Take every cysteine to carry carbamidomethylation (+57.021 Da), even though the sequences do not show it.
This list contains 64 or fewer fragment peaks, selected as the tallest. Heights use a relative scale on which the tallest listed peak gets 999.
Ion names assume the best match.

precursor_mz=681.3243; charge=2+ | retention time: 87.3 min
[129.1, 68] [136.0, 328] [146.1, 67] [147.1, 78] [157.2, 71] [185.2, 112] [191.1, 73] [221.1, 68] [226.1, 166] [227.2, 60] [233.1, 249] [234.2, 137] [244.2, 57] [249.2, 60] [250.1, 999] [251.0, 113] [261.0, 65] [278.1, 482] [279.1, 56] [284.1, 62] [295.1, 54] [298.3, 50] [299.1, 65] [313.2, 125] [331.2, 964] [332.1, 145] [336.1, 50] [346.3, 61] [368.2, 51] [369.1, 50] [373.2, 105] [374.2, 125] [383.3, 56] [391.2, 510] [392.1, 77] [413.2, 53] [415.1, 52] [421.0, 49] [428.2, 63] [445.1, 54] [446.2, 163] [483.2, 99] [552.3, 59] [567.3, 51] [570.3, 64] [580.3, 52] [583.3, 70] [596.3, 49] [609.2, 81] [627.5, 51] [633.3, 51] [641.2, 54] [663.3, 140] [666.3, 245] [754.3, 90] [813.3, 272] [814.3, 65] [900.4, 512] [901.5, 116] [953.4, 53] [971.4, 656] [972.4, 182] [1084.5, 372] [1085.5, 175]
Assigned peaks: 147.1 y1, 234.2 y2, 331.2 y3, 446.2 y4, 609.2 y5, 666.3 y6, 813.3 y7, 900.4 y8, 971.4 y9, 1084.5 y10, 278.1 b2, 391.2 b3, 129.1 y1-H2O, 313.2 y3-H2O, 428.2 y4-H2O, 953.4 y9-H2O, 261.0 b2-NH3, 373.2 b3-H2O, 374.2 b3-NH3, 250.1 a2, 136.0 immonium Y, 392.1 b3 13C, 814.3 y7 13C, 901.5 y8 13C, 972.4 y9 13C, 1085.5 y10 13C
First choice: NYLASFGYDPSK (0.99)
Modified residues: none; Formula: C63H88N14O20; Precursor mass error: +3.0 ppm; Bond coverage: 10 of 11; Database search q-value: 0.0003; Species: Solanum lycopersicum; Residues the ladder does not order: N1-Y2

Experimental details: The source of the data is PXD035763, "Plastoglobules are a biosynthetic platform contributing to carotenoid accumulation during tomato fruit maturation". The sample was sourced from Solanum lycopersicum. Sample conditions: strain: Micro-Tom; material: fruit plastoglobules. Protein digestion was performed with trypsin. MS used: Orbitrap Exploris 480. Expect fragment mass errors of up to 0.5 m/z.